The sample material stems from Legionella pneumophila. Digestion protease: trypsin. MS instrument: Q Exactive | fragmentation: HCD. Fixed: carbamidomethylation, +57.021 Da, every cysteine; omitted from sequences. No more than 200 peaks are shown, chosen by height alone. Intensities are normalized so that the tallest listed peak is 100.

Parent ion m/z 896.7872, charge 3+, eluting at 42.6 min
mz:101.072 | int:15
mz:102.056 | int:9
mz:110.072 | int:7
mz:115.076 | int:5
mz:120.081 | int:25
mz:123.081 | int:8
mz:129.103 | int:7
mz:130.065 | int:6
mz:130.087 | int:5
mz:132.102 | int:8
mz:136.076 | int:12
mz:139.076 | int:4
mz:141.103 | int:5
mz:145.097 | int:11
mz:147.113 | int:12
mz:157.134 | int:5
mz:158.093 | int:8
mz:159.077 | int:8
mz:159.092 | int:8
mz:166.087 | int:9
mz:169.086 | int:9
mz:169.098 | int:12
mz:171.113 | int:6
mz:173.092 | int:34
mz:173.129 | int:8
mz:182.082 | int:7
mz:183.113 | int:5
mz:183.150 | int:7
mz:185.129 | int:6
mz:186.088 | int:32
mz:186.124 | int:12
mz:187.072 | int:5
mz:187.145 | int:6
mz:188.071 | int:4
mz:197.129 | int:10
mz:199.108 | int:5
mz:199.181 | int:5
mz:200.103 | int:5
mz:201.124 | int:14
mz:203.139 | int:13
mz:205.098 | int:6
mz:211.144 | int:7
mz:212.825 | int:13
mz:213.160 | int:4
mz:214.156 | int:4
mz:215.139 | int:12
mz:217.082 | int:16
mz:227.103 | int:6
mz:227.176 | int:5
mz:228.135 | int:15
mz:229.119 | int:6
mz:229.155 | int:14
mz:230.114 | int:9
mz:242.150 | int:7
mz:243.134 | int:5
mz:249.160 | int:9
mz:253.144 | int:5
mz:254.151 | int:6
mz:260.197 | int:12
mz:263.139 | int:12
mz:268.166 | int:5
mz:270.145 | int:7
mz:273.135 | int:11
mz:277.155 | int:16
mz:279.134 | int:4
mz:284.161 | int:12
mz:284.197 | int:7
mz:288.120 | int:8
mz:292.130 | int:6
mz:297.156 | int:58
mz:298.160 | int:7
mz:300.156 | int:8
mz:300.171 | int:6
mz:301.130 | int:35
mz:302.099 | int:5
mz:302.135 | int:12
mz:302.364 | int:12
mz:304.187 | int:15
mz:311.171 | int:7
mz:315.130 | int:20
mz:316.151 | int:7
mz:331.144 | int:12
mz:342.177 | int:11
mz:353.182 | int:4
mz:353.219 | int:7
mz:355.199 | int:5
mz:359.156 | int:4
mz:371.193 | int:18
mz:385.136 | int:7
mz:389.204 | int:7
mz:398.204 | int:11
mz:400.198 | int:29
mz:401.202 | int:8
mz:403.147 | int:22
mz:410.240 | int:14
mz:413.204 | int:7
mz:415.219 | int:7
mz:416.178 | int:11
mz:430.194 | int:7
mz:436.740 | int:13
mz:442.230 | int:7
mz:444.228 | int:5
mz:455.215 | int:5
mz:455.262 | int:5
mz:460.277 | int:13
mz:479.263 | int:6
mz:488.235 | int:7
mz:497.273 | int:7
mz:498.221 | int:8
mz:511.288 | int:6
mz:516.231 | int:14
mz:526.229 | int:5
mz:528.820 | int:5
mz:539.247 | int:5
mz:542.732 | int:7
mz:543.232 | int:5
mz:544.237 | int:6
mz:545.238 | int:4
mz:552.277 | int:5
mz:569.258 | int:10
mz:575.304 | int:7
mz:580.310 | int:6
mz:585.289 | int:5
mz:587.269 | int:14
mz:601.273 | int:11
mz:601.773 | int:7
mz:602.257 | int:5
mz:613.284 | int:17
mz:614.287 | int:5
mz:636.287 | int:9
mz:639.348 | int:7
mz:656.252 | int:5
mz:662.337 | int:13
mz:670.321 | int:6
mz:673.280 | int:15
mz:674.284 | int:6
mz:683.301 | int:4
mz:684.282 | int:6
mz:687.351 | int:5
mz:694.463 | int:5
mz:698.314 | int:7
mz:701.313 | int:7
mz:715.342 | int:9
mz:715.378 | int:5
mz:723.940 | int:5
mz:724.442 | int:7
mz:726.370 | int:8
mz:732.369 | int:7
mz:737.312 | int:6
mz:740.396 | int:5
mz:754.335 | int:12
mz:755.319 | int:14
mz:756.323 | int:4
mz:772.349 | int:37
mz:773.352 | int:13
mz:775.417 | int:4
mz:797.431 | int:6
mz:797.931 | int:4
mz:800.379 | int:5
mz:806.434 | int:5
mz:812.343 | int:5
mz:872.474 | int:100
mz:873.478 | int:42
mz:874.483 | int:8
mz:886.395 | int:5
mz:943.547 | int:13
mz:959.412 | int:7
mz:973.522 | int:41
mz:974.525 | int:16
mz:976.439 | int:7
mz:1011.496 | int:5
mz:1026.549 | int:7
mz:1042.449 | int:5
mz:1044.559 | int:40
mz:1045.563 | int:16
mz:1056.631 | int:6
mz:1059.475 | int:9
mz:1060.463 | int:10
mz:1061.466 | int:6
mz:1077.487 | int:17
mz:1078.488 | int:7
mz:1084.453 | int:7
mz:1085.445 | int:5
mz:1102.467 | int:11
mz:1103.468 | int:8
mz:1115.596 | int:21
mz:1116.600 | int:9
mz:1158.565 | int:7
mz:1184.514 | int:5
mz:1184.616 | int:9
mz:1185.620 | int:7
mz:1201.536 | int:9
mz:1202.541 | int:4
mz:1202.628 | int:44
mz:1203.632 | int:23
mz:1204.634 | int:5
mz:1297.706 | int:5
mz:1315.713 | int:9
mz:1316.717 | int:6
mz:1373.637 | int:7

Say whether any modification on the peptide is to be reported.
No reportable modification.

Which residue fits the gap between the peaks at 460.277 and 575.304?
Observed difference: 115.027. Matching residue: aspartate (D). Residue mass: 115.027.

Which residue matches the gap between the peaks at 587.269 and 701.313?
The residue matching the gap of 114.044 is asparagine (N), residue mass 114.043.

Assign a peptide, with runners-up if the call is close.
TDADLANAGFTPAQISAATPLSDAEIK
Confidence: very high

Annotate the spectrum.
y8 = 872.474 | PAQ internal = 297.156 | y12 = 1202.628 | y8 isotope = 873.478 | y9 = 973.522 | y10 = 1044.559 | b8 = 772.349 | imm. F = 120.081 | y12 isotope = 1203.632 | b4 = 403.147 | y11 = 1115.596 | ADLA internal = 371.193 | b11 = 1077.487 | PLSDAE internal = 613.284 | y9 isotope = 974.525 | y10 isotope = 1045.563 | b2 = 217.082 | imm. Q = 101.072 | b8-NH3 = 755.319 | b5 = 516.231 | PAQI internal = 410.240 | b6 = 587.269 | b8 isotope = 773.352 | y6 = 662.337 | y8++ = 436.740 | y4 = 460.277 | b8-H2O = 754.335 | y1 = 147.113 | y2 = 260.197 | TPAQ internal = 398.204 | b11-NH3 = 1060.463 | b6-H2O = 569.258 | y13 = 1315.713 | y11 isotope = 1116.600 | b11-H2O = 1059.475 | imm. E = 102.056 | y12-H2O = 1184.616 | SAA internal = 230.114 | b5-H2O = 498.221 | ADL internal = 300.156 | b3 = 288.120 | y8 2nd isotope = 874.483 | b11 isotope = 1078.488 | b4-H2O = 385.136 | TPA internal = 270.145 | b7 = 701.313 | PLSD internal = 413.204 | LSD internal = 316.151 | y1-H2O = 129.103 | b10 = 976.439 | PAQIS internal = 497.273 | PAQ internal isotope = 298.160 | a5 = 488.235 | y10-H2O = 1026.549 | b10-NH3 = 959.412 | y12-H2O isotope = 1185.620 | b14 = 1373.637 | y5 = 575.304 | y13 isotope = 1316.717 | y16-H2O++ = 797.431 | b7-NH3 = 684.282 | b11-NH3 isotope = 1061.466 | y13-H2O = 1297.706 | PLSDAE internal isotope = 614.287 | y1-NH3 = 130.087 | b9-NH3 = 812.343 | y16++ = 806.434 | y12 2nd isotope = 1204.634 | DAD internal = 302.099 | y7 = 775.417 | y16-H2O++ isotope = 797.931 | b8-NH3 isotope = 756.323 | b7-H2O = 683.301

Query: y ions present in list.
y1, y2, y4, y5, y6, y7, y8, y9, y10, y11, y12, y13 and y16.

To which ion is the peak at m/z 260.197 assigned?
The ion at m/z 260.197 is y2, corresponding to the last 2 residues (IK), charge 1+.

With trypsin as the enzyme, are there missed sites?
Count: 0.

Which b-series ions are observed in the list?
b2, b3, b4, b5, b6, b7, b8, b10, b11 and b14.